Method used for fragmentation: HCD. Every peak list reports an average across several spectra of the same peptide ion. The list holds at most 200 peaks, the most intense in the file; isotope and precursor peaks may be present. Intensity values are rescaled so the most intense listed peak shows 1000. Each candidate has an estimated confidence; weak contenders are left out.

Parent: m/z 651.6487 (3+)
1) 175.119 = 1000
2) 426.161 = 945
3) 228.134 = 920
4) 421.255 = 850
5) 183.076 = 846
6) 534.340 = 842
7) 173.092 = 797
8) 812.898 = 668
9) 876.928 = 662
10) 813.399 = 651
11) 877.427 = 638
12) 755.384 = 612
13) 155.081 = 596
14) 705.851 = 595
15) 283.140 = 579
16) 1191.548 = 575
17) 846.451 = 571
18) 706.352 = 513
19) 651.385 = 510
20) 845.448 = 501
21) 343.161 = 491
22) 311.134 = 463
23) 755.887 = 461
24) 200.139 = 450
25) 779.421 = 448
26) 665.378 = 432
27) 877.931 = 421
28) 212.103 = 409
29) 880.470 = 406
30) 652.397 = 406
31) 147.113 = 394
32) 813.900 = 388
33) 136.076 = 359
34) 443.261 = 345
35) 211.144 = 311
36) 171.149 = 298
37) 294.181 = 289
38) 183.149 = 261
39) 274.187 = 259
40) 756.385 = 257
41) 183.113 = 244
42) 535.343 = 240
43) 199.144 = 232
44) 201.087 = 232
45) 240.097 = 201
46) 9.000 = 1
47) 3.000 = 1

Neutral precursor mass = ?
With 1.00728 as the proton mass, (m/z − 1.00728) × 3 = 1951.924 Da.

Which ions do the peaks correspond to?
175.119 y1
274.187 y2
421.255 y3
534.340 y4
665.378 y5
779.421 y6
880.470 y7
705.851 y11++
755.384 y12++
812.898 y13++
876.928 y15++
201.087 b2
183.076 b2-H2O
240.097 b3-H2O
311.134 b4-H2O
426.161 b5-H2O
173.092 a2
343.161 internal GADV
535.343 y4 isotope
706.352 y11++ isotope
755.887 y12++ isotope
756.385 y12++ 2nd isotope
813.399 y13++ isotope
813.900 y13++ 2nd isotope
877.427 y15++ isotope
877.931 y15++ 2nd isotope

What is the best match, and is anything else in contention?
1) EAGADVMRQDTNMLFVR, probability 0.99

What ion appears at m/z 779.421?
The m/z 779.421 peak is y6, meaning the last 6 residues (NMLFVR), charge 1+.

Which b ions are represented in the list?
b2.

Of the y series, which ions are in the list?
y1, y2, y3, y4, y5, y6, y7, y11, y12, y13 and y15.